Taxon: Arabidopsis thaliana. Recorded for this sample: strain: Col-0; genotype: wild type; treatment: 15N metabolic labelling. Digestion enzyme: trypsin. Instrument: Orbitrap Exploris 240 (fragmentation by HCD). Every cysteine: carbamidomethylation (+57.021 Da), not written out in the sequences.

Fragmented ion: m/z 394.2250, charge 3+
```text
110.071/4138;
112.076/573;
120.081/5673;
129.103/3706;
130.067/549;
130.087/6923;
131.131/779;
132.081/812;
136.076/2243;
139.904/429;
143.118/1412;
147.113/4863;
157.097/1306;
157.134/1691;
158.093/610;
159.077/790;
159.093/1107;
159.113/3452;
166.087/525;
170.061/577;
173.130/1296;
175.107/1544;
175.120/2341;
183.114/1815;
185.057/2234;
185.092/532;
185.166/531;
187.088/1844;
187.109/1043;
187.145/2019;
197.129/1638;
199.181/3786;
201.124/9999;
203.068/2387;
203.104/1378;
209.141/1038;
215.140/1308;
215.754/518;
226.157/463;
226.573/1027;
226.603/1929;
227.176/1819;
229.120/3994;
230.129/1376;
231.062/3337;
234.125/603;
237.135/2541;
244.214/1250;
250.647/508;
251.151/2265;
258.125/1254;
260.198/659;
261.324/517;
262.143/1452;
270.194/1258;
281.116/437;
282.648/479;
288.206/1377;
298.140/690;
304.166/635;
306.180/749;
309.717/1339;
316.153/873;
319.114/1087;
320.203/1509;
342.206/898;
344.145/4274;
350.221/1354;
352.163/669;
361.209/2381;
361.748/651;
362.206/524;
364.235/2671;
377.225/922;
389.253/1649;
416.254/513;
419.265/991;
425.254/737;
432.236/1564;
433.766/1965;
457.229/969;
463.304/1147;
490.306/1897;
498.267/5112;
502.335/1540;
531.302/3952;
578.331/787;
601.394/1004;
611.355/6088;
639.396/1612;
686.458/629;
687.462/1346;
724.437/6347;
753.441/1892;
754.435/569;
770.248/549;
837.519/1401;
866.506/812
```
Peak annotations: y1 (147.113), y2 (262.143), y3 (361.209), y4 (498.267), y5 (611.355), y5^2 (306.180), y6 (724.437), y7 (837.519), y7^2 (419.265), b2 (229.120), b3 (344.145), b4 (457.229), y1-H2O (129.103), y1-NH3 (130.087), a2 (201.124), a3 (316.153), internal DII (342.206), internal IHV (350.221), internal HVD (352.163), internal IIH (364.235), internal IIHV (463.304), immonium H (110.071)
Ranked matches:
1. IDDIIIHVDK | 99%
Modified residues: none
Formula: C53H89N13O17
Theoretical neutral mass: 1179.6499 Da
Error: +2.7 ppm
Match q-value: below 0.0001
Order not fixed by the main ion series: I1-D2
Probable second peptide in the scan: TTLLNHILTR (3+), giving y1 (175.120), b2 (203.104), y3 (389.253), y4 (502.335), y5 (639.396), y6 (753.441)